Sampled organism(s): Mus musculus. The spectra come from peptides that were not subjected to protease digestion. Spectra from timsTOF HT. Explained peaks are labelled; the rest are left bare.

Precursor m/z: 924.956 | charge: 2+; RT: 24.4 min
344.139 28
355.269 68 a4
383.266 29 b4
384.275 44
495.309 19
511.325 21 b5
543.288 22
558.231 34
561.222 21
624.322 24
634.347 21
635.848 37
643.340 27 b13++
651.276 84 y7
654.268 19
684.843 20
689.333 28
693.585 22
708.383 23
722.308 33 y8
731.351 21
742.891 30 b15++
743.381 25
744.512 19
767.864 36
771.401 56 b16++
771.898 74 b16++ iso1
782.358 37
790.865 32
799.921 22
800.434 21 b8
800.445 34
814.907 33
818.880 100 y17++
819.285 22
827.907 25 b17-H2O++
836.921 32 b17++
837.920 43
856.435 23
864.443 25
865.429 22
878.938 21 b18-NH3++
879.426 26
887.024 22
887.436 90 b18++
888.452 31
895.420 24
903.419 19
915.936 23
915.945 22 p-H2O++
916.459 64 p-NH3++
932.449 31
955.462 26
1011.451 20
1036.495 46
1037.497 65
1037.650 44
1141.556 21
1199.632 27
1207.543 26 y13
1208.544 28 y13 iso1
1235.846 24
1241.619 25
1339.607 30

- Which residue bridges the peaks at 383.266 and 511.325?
  The separation is 128.059, consistent with glutamine (Q) at residue mass 128.059.

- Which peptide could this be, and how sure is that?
  VIGLQMGTNRGASQAGMTG, probability 99%

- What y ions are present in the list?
  y7, y8, y13 and y17.

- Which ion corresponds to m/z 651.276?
  The peak at m/z 651.276 is assigned to y7, which represents the last 7 residues (SQAGMTG), charge 1+.

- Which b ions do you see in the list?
  b4, b5, b8, b13, b15, b16, b17 and b18.

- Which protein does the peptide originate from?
  Transgelin-2 (Tagln2, Q9WVA4), residues 173 to 191.